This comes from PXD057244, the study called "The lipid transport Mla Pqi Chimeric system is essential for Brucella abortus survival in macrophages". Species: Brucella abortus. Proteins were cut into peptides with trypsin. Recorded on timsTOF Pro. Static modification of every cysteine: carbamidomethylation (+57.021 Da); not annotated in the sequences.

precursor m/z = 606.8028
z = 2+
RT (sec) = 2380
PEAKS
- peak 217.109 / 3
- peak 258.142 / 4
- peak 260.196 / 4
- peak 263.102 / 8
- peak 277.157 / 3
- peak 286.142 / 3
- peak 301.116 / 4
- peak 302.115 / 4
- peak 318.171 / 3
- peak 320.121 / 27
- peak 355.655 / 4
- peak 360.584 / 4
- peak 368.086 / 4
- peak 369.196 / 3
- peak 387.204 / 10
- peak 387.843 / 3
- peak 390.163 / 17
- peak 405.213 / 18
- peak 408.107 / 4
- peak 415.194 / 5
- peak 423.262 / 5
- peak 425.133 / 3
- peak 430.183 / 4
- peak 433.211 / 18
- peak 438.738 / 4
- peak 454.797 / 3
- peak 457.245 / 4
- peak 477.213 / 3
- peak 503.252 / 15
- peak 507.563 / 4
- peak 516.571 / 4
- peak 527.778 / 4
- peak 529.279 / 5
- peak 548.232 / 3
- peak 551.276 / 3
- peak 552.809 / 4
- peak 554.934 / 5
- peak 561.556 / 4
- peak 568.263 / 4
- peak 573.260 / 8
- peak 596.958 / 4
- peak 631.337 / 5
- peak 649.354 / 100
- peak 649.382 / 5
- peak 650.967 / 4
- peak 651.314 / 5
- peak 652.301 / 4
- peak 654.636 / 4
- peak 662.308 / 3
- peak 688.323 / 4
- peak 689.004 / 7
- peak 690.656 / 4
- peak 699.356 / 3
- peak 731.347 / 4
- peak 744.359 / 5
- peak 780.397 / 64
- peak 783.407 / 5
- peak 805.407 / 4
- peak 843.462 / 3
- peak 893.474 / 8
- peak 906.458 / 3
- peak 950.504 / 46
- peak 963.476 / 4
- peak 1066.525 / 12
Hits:
#1 FDGLMPEYLK	high, 99%
Molecular formula: C57H85N11O16S
Error: +1.2 ppm
Backbone bonds with an ion: 6 of 9
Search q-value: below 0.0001
Order not shown by the fragments: F1-D2, P6-E7, L9-K10
What each peak is: 649.354 [y5], 780.397 [y6], 950.504 [y8], 320.121 [b3], 405.213 [a4], 433.211 [b4], 390.163 [int. PEY], 503.252 [int. PEYL], 263.102 [b2], 893.474 [y7], 423.262 [y3], 415.194 [b4-H2O], 631.337 [y5-H2O], 438.738 [y7-NH3²⁺], 302.115 [b3-H2O], 260.196 [y2], 286.142 [int. DGL], 277.157 [int. YL]